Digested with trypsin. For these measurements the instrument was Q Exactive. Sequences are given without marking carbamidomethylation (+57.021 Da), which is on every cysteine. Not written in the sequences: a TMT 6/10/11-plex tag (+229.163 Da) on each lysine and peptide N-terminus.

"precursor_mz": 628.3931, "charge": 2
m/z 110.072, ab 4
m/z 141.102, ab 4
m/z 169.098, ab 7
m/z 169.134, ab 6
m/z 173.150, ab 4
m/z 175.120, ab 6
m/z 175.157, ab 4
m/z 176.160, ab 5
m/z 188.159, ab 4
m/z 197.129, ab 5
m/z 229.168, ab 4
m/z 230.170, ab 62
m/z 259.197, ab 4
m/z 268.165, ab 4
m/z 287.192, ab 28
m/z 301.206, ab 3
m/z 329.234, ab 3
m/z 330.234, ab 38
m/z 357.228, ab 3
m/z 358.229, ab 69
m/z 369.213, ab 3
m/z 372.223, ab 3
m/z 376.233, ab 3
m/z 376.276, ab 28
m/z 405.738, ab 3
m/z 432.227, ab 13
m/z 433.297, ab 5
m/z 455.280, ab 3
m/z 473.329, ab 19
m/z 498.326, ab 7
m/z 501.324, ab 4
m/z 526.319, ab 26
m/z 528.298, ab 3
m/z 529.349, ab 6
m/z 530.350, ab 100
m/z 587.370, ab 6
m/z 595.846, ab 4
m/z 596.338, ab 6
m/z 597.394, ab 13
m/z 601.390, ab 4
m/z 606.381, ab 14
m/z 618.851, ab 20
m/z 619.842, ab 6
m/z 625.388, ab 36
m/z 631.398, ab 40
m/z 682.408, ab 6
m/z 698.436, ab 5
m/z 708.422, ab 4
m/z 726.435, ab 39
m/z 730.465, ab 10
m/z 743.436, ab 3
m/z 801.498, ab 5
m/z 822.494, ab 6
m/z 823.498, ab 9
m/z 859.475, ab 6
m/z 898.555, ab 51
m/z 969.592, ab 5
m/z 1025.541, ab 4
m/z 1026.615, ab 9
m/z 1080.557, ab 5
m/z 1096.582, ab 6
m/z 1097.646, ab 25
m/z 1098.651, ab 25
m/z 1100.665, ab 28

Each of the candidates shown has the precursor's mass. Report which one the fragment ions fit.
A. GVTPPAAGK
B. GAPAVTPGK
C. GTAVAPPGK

Candidate B, GAPAVTPGK. Tally of matched b and y ions: 5 for A, 14 for B and 8 for C.

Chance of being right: 0.99
Peak annotations:
ion	m/z
internal-AP-CO	141.10
internal-AP	169.10
whole tag	230.17
a1	259.20
internal-PAV	268.17
b1	287.19
a2	330.23
y5-NH3^2	357.23
b2	358.23
internal-PAVT	369.21
y1	376.28
y2	433.30
b3	455.28
a4	498.33
b4	526.32
y3	530.35
a5	597.39
b5	625.39
y4	631.40
a6	698.44
b6-H2O	708.42
b6	726.44
y5	730.47
y6	801.50
y7	898.56
y8	969.59